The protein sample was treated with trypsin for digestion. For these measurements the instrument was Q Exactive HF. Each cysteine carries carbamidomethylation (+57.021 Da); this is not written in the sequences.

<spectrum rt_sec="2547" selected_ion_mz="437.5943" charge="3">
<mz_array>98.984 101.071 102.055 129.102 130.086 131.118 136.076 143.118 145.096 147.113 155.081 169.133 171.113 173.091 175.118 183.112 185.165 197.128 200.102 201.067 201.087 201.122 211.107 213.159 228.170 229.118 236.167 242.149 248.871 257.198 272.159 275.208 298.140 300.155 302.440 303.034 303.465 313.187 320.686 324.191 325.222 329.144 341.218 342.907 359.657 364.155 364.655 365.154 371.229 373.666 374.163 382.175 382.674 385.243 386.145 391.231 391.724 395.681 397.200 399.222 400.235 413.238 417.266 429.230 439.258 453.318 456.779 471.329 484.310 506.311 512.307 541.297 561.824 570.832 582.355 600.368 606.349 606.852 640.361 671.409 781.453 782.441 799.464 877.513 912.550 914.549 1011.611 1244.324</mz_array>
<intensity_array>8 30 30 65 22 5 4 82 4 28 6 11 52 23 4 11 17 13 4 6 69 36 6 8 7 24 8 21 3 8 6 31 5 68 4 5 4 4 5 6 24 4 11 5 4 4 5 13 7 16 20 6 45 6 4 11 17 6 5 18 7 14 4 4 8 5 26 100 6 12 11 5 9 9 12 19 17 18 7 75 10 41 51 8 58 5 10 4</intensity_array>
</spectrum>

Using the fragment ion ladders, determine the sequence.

Precursor: m/z 437.5943; charge: 3+; neutral mass: 1309.761 Da.

y ladder (C-terminus first), start = water + proton (19.018):
y1 147.113: +128.095 = K
y2 275.208: +128.095 = K
y4 471.329: +196.121 = a mass that would fit P + V
y5 600.368: +129.039 = E
y6 671.409: +71.041 = A
y7 799.464: +128.055 = Q
y8 912.550: +113.086 = L/I
y9 1011.611: +99.061 = V
From the last y ion up to MH+: 299.16 = a mass that would fit L/I + W

From a start of one proton (1.007), the b ions read from the N-terminal end:
b2 171.113: +170.106 = a mass that would fit A + V, or G + L/I
b3 300.155: +129.042 = E
b4 399.222: +99.067 = V
b5 512.307: +113.085 = L/I
b6 640.361: +128.054 = Q

That gives {170.106}EVLQAE{196.121}KK; these steps do not settle the rest. I and L are not distinguished.

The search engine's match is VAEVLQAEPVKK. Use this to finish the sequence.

VA accounts for the 170.106 gap (calc. 170.106).
PV accounts for the 196.121 gap (calc. 196.121).
Peptide mass: 1309.761 Da (calculated).

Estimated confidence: 99%
Matched peaks:
mz,ion
101.071,imm Q
102.055,imm E
129.102,y_1-H2O
130.086,y_1-NH3
143.118,a_2
147.113,y_1
169.133,PV-CO internal
171.113,b_2
173.091,AE-CO internal
185.165,VL-CO internal
197.128,PV internal
200.102,QA internal
201.087,AE internal
201.122,EV-CO internal
211.107,EV-H2O internal
213.159,VL internal
228.170,VK internal
229.118,EV internal
236.167,y_4++
242.149,LQ internal
257.198,y_2-H2O
272.159,a_3
275.208,y_2
298.140,AEP internal
300.155,b_3
313.187,LQA internal
325.222,PVK internal
329.144,QAE internal
341.218,VLQ internal
371.229,a_4
391.231,y_7-H2O++
391.724,y_7-NH3++
399.222,b_4
400.235,y_7++
413.238,AEVL internal
453.318,y_4-H2O
456.779,y_8++
471.329,y_4
484.310,a_5
506.311,y_9++
512.307,b_5
561.824,y_10-H2O++
570.832,y_10++
582.355,y_5-H2O
600.368,y_5
606.349,y_11++
606.852,y_11++ M+1
640.361,b_6
671.409,y_6
781.453,y_7-H2O
782.441,y_7-NH3
799.464,y_7
912.550,y_8
1011.611,y_9